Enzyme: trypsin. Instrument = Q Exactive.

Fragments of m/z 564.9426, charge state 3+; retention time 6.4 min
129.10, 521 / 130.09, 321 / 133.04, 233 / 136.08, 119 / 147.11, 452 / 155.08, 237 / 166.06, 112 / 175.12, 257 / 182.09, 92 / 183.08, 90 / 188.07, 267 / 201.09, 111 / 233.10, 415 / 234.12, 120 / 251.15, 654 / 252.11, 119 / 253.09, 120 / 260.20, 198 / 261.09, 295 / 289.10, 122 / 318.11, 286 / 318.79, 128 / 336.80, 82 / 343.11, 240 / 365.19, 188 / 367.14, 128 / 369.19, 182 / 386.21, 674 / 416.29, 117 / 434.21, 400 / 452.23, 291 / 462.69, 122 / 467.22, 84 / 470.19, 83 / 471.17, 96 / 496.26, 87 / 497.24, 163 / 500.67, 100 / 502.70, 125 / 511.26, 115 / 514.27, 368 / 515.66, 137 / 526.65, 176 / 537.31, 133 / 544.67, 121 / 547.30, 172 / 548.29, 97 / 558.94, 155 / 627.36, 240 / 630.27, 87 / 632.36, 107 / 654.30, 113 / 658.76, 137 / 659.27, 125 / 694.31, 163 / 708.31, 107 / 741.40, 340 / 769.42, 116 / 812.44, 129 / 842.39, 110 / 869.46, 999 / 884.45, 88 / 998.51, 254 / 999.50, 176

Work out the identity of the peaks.
mz,ion
147.11,y1 +K
260.20,y2 +I
416.29,y4 +GV
632.36,y6 +TD
769.42,y7 +H
884.45,y8 +D
511.26,y9++ +H
129.10,y1-H2O
130.09,y1-NH3
434.21,y8-NH3++
182.09,b2-H2O
183.08,b2-NH3
343.11,b3-NH3
471.17,b4-NH3
654.30,b6-H2O
630.27,b11-H2O++
659.27,b12-NH3++
708.31,b13-H2O++
558.94,prec-H2O+++
133.04,C(cam) immonium

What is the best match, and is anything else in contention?
QAC[+57.0215]QLAHDHTDGVIK
Estimated confidence: almost certain

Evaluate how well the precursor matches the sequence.
That is an error of +0.6 ppm, since the calculated m/z is 564.9423.

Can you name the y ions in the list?
y1, y2, y4, y6, y7, y8 and y9.

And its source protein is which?
Cytochrome P450 4A10 (Cyp4a10, O88833), residues 253 to 267 (other genes whose proteins hold it: 2).

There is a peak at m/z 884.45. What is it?
The peak at m/z 884.45 belongs to y8, i.e. the last 8 residues (DHTDGVIK), charge 1+.